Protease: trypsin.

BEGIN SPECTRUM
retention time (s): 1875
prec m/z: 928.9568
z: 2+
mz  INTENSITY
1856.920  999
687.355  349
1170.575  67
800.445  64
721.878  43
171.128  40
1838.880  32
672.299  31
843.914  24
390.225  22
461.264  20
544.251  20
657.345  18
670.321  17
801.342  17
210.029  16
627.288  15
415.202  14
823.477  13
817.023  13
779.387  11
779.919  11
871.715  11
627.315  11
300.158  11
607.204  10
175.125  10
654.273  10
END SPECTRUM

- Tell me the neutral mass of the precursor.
  1855.899 Da, calculated as (m/z − 1.00728) × 2.

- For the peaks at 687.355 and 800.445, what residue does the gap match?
  Difference 113.090, in line with leucine or isoleucine (L/I) (residue mass 113.084).

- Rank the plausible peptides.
  AVEDEGAEQKIPEATNR - almost certain, 99%

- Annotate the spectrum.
  175.125: y1, 300.158: b3, 390.225: y3, 415.202: b4, 461.264: y4, 544.251: b5, 654.273: b7-H2O, 657.345: y12 2+, 670.321: y6-NH3, 672.299: b7, 687.355: y6, 721.878: y13 2+, 779.387: y14 2+, 800.445: y7, 801.342: b8, 843.914: y15 2+, 1170.575: b11, 1856.920: precursor

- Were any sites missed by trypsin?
  1 (after K10).